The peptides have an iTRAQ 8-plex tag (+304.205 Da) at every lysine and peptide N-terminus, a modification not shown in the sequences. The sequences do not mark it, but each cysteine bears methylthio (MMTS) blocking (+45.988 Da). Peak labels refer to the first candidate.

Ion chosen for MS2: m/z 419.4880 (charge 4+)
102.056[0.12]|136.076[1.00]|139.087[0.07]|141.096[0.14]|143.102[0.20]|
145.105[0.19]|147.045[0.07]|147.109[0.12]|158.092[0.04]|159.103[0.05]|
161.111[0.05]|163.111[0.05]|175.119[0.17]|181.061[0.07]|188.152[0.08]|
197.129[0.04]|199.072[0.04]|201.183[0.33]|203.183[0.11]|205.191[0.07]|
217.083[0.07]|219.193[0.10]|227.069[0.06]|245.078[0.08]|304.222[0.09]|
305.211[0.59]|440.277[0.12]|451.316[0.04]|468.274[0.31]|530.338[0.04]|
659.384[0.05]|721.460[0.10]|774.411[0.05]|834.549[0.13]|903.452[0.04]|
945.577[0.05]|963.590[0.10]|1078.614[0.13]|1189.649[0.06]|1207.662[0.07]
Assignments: imm Y (136.076) | intact tag (305.211) | b(1) (468.274) | y(1) (175.119) | y(6) (1078.614) | y(4) (834.549) | a(1) (440.277) | imm E (102.056) | y(3) (721.460) | y(5) (963.590) | internal ED (245.078) | y(7) (1207.662) | internal ED-CO (217.083) | y(7)-H2O (1189.649) | y(5)-H2O (945.577) | y(1)-NH3 (158.092)
Match: YEDEINKR (secure)
Mass error: +1.8 ppm
Share of listed intensity explained: 59%
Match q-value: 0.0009
Observed mass: 1673.923 Da

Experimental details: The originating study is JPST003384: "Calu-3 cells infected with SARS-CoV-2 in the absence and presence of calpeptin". Organism: Homo sapiens. Experimental condition: strain: Calu-3; material: cells. Peptides were produced with trypsin as the protease. The peptides were measured on TripleTOF 5600.